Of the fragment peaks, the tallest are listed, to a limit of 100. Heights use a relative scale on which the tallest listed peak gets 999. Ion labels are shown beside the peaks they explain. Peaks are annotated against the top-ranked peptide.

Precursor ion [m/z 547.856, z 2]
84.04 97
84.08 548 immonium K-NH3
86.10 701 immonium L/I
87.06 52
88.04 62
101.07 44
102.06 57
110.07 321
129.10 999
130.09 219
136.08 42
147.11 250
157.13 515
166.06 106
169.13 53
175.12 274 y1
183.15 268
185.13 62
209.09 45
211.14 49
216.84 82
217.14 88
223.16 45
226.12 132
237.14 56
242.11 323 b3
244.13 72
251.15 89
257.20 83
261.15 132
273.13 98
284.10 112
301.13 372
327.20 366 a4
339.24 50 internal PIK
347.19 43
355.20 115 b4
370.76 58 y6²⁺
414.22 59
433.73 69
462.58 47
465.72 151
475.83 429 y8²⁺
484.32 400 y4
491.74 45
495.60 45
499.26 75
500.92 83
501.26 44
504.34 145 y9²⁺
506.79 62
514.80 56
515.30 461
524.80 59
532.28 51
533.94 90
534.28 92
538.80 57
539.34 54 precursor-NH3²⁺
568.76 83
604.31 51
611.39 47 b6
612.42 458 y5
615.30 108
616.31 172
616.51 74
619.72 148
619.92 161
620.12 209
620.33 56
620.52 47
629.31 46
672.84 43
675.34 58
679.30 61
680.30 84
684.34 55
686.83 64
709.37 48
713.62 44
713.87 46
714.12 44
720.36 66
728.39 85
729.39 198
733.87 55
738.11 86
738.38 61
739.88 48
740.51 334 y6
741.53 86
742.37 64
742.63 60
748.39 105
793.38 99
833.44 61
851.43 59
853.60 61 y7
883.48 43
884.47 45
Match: SGPIKKPVLR
Confidence: near certain, 99%
Could also be: none
Modifications: none | Elemental formula: C50H91N15O12 | Calculated mass: 1093.6972 Da | Matched intensity: 32% | Bonds covered: 7 of 9 | Neutral mass: 1093.697 Da | Order not fixed by the main ion series: P7-L9

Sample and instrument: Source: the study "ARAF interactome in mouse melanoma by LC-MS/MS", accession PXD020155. The sample was prepared from Mus musculus. The sample: strain: NRAS-mutated mouse melanoma cells; material: cultured melanoma cells; medium: HAM F-12 with 10% fetal bovine serum; extract: anti-ARAF immunoprecipitation, on-bead tryptic digest. Proteolytic enzyme: trypsin. Instrument: Q Exactive HF-X (fragmentation by HCD).